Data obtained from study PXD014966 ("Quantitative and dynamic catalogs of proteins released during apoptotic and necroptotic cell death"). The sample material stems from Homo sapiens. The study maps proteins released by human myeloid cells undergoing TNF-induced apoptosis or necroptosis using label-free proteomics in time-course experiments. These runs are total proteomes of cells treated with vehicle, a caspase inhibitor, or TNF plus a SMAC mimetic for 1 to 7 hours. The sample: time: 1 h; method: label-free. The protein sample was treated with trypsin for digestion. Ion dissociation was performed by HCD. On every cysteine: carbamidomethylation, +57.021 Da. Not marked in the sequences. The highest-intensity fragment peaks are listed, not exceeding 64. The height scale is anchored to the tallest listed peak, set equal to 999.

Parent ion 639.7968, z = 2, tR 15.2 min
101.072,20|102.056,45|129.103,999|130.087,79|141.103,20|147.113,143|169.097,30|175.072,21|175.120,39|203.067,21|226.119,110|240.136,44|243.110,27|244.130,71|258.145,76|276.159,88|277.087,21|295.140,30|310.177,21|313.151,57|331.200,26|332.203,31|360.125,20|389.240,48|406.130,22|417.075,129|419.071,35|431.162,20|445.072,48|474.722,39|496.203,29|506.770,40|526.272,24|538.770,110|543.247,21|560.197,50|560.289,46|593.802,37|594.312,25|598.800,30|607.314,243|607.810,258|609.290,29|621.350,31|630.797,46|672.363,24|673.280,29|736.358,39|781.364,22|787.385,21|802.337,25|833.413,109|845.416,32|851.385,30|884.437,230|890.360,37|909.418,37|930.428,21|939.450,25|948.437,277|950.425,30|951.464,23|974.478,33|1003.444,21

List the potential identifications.
SDKPDM[+15.9949]AEIEK
Estimated confidence: high

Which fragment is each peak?
102.056 = immonium E; 129.103 = y1-H2O; 130.087 = y1-NH3; 147.113 = y1; 175.072 = a2; 203.067 = b2; 258.145 = y2-H2O; 276.159 = y2; 313.151 = b3-H2O; 360.125 = int(PDM[+15.9949]); 389.240 = y3; 431.162 = int(PDM[+15.9949]A); 474.722 = y8(2+); 506.770 = y9-CH4SO(2+); 538.770 = y9(2+); 543.247 = b5; 630.797 = precursor-H2O(2+); 672.363 = y6-CH4SO; 736.358 = y6; 787.385 = y7-CH4SO; 851.385 = y7; 884.437 = y8-CH4SO; 890.360 = b8; 930.428 = y8-H2O; 939.450 = b9-CH4SO; 948.437 = y8; 1003.444 = b9

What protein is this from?
Thymosin beta-4 (TMSB4X, P62328), residues 2 to 12.

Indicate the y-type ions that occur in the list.
y1, y2, y3, y6, y7, y8 and y9.